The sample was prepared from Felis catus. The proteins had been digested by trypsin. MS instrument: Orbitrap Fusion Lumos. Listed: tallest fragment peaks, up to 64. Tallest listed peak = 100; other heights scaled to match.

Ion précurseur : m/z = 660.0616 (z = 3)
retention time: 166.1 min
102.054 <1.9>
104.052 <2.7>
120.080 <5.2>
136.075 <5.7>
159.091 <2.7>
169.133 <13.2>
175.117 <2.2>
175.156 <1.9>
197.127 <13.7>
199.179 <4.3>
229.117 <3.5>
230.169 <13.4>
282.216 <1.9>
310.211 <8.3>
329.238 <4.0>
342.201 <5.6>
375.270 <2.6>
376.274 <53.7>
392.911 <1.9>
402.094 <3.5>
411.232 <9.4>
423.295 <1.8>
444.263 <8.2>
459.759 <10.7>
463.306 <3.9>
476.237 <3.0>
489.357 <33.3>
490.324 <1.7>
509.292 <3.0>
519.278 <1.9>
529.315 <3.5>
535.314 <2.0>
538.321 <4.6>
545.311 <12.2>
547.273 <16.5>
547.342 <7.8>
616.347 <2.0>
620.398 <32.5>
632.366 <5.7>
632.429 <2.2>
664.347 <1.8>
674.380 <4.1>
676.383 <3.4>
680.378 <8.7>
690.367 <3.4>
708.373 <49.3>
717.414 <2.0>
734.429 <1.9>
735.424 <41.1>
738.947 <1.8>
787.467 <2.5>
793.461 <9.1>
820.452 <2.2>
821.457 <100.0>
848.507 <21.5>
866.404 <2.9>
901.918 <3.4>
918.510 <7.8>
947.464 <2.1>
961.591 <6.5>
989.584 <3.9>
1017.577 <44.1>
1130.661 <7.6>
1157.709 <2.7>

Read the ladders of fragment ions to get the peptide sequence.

For precursor m/z 660.0616 and charge 3+: neutral mass 1977.163 Da.

We read the y series from the C-terminus, starting from water plus a proton (19.018):
y1 376.274: +357.256 = K(+229.16)
y2 489.357: +113.083 = L/I
y3 620.398: +131.041 = M
y4 735.424: +115.026 = D
y5 848.507: +113.083 = L/I
y6 961.591: +113.084 = L/I
y8 1157.709: +196.118 = a gap that fits P + V (order open)
Remainder from the last y ion to MH+: 820.46 = a gap of unknown composition

b series, N-terminal end first, starting from the mass of a proton (1.007):
b1 329.238: +328.231 = V with the terminal +229.16
b2 444.263: +115.025 = D
b3 545.311: +101.048 = T
b4 708.373: +163.062 = Y
b5 821.457: +113.084 = L/I
b6 918.510: +97.053 = P
b7 1017.577: +99.067 = V
b8 1130.661: +113.084 = L/I

Peptide match (tmt)-VDTYLPVILDMIK(tmt); calc. mass 1977.163 Da. The mass differences alone cannot distinguish L from I.

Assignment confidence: 99%
Peak annotations:
| m/z | ion |
|---|---|
| 376.274 | y1 |
| 489.357 | y2 |
| 620.398 | y3 |
| 735.424 | y4 |
| 848.507 | y5 |
| 961.591 | y6 |
| 1157.709 | y8 |
| 329.238 | b1 |
| 444.263 | b2 |
| 545.311 | b3 |
| 708.373 | b4 |
| 821.457 | b5 |
| 918.510 | b6 |
| 1017.577 | b7 |
| 1130.661 | b8 |
| 717.414 | y4-H2O |
| 690.367 | b4-H2O |
| 680.378 | a4 |
| 793.461 | a5 |
| 989.584 | prec 2+ |
| 169.133 | internal PV-CO |
| 197.127 | internal PV |
| 229.117 | internal LD |
| 310.211 | internal LPV |
| 342.201 | internal ILD |
| 423.295 | internal LPVI |
| 538.321 | internal PVILD |
| 104.052 | immonium M |
| 136.075 | immonium Y |
| 230.169 | whole tag |